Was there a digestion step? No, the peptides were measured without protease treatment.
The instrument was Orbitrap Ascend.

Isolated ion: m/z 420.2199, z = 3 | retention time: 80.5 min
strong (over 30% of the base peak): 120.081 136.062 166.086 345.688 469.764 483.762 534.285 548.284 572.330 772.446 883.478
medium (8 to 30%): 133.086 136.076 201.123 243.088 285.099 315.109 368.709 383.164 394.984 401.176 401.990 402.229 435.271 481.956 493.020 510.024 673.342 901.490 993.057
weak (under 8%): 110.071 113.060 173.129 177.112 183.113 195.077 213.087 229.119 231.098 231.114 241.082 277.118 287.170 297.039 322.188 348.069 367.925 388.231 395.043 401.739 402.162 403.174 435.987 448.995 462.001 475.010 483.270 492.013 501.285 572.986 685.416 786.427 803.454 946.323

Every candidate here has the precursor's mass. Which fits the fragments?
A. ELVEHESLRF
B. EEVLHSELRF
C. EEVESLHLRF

The answer is C. In terms of matched b and y ions, the counts are 3 for A, 4 for B and 7 for C.

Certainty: 99%
Marked peaks: 110.071 [immonium H], 120.081 [immonium F], 166.086 [y1], 231.098 [a2], 241.082 [b2-H2O], 322.188 [y2], 435.271 [y3], 572.330 [y4], 685.416 [y5], 772.446 [y6], 883.478 [y7-H2O], 901.490 [y7]